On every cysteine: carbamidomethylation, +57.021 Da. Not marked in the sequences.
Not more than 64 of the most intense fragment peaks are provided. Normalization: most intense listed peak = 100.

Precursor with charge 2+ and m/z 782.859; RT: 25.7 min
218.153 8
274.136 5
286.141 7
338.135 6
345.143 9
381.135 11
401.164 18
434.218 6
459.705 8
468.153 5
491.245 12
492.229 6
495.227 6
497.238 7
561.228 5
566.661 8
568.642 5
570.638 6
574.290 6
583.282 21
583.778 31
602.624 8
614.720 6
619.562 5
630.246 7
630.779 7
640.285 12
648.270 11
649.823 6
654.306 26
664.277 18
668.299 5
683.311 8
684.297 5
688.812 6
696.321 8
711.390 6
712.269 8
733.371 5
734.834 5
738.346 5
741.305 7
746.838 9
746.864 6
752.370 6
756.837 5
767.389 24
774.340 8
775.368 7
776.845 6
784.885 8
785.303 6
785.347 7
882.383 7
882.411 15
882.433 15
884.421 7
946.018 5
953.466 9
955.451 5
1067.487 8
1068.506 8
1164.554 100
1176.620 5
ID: GLDDPNADIYGDTAK
Estimated confidence: 0.99
Chemical formula: C66H101N17O27; Monoisotopic mass: 1563.7053 Da; Explained intensity: 41%; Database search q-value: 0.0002; Observed mass: 1563.703 Da
Marked peaks: 218.15: y2, 434.22: y4, 491.25: y5, 654.31: y6, 767.39: y7, 882.41: y8, 953.47: y9, 1067.49: y10, 1164.55: y11, 640.29: y12^2, 286.14: b3, 401.16: b4, 683.31: b7, 688.81: y13-H2O^2, 774.34: p-NH3^2

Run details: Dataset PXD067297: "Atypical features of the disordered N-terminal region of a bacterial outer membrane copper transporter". The sample was obtained from Caulobacter vibrioides NA1000. Sample details: strain: NA1000; medium: PYE. The proteins underwent trypsin digestion. Instrument | timsTOF Pro.